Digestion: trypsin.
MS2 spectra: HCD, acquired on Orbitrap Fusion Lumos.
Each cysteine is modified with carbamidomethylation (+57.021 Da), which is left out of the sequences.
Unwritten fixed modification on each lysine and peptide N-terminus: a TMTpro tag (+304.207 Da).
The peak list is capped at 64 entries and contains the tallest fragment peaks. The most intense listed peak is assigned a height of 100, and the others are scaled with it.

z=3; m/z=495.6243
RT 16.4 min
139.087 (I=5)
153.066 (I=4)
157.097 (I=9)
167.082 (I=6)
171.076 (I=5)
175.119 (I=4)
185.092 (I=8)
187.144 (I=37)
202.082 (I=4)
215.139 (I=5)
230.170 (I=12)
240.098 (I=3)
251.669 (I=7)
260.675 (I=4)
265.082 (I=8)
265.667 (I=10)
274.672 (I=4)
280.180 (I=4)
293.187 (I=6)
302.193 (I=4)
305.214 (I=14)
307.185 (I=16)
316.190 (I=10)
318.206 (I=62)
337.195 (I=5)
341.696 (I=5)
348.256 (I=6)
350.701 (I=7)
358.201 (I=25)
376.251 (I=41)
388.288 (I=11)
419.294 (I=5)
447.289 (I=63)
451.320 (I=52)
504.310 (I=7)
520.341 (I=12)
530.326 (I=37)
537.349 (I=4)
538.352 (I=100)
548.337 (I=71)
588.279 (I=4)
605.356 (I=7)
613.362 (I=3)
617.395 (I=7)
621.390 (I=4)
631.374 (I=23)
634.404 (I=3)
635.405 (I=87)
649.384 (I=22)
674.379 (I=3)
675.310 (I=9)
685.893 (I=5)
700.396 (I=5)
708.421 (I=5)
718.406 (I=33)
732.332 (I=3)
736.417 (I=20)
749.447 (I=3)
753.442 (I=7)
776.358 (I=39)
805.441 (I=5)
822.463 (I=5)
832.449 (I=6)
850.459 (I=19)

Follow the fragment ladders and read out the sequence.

Since the precursor at m/z 495.6243 has charge 3+, its neutral mass is 1483.851 Da.

The y series is read from the C-terminus and starts from water plus a proton (19.018):
y1 451.320: +432.302 = K(+304.21)
y2 538.352: +87.032 = S
y3 635.405: +97.053 = P
y4 749.447: +114.042 = N
Taking the last y ion from MH+ leaves 735.41 = a gap (residues unknown)

b series from the N-terminal end, starting value H+ (1.007):
b1 376.251: +375.244 = A with the terminal +304.21
b2 447.289: +71.038 = A
b3 548.337: +101.048 = T
b4 649.384: +101.047 = T
b5 736.417: +87.033 = S
b6 850.459: +114.042 = N
From: last b ion; to: whole peptide (MH+ - H2O); difference: 616.39 = a gap (residues unknown)

The matching sequence is AATTSNPSK, which has a calculated mass of 1483.849 Da.

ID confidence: confident, 99%
Ions assigned: y2 (538.35), y3 (635.41), b3 (548.34), b2 (447.29), y3++ (318.21), y1 (451.32), b1 (376.25), b3-H2O (530.33), b5-H2O (718.41), b4-H2O (631.37), b4 (649.38), b5 (736.42), b6 (850.46), intact tag (305.21), a3 (520.34), internal PS-CO (157.10), internal PS (185.09), y3-H2O (617.40), internal PS-H2O (167.08), a1 (348.26), b6-H2O (832.45), a5 (708.42), a6 (822.46), a2 (419.29), internal SN (202.08), a4 (621.39), y2-H2O++ (260.68), y4 (749.45)